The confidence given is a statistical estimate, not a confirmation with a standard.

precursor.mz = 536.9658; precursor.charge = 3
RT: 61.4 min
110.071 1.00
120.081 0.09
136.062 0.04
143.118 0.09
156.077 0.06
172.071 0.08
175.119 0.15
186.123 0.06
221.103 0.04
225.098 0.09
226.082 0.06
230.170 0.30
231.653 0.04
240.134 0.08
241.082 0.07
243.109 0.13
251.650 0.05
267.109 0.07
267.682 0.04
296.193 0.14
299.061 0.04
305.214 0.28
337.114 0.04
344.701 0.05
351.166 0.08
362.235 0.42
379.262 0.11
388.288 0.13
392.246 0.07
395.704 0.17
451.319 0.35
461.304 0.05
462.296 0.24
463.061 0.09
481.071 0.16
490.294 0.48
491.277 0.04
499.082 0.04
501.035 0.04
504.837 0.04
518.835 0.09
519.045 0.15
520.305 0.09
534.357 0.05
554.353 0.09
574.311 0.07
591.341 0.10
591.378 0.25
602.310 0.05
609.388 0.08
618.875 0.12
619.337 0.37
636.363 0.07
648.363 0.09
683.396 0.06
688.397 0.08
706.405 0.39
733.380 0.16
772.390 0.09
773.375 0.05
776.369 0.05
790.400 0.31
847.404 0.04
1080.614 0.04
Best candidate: (tmtpro)-GQENGLDGT(-h2o)K(tmtpro)
Confidence: probable, 85%
Modified residues: a TMTpro tag on the N-terminus, dehydration on T9 and a TMTpro tag on K10 | Molecular formula: C56[13C]14H115N15[15N]4O23 | Calculated mass: 1607.8764 Da | Precursor error: -0.5 ppm | Share of listed intensity explained: 47% | Source protein: Ubiquitin-associated protein 2-like (UBAP2L, Q14157) | Residues: 152-161 | Taxon: Homo sapiens | Order not fixed by the main ion series: none
Explained peaks: 490.294 b2, 362.235 b1, 706.405 y4, 619.337 b3, 451.319 y1, 790.400 b5, 305.214 tag ion, 591.378 y3, 462.296 a2, 733.380 b4, 296.193 y3++, 591.341 a3, 772.390 b5-H2O, 688.397 y4-H2O, 172.071 int NG, 773.375 b5-NH3, 534.357 y2, 602.310 b3-NH3, 344.701 y4-H2O++, 267.682 y2++

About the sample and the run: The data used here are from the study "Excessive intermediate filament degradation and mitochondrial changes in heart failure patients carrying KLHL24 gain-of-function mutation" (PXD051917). Source species: Homo sapiens. Digestion was done with trypsin. Acquired on Orbitrap Exploris 480 with HCD.